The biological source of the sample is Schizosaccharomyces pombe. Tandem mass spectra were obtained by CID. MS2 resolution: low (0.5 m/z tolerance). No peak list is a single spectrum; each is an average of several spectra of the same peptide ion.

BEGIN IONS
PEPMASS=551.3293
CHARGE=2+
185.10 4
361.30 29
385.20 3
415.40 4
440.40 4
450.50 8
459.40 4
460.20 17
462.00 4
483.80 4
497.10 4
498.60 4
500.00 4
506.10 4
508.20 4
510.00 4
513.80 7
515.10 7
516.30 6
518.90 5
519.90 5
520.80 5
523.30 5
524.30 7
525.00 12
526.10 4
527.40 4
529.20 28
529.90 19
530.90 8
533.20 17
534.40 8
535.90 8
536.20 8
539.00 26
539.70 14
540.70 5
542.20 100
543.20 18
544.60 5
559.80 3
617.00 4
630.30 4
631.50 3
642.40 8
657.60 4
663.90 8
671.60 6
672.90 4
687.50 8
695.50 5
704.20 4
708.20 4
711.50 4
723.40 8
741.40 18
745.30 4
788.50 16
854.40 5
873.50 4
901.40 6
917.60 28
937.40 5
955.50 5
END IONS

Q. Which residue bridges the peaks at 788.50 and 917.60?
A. gap=129.10; residue=glutamate (E); residue mass=129.04

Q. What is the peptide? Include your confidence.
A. ALETQVVTLK
Match confidence: very strong, 99%

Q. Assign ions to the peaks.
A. b2 = 185.10, y3 = 361.30, y4 = 460.20, prec-H2O²⁺ = 542.20, b6 = 642.40, y6 = 687.50, b7-H2O = 723.40, b7 = 741.40, y7 = 788.50, y8 = 917.60, b9 = 955.50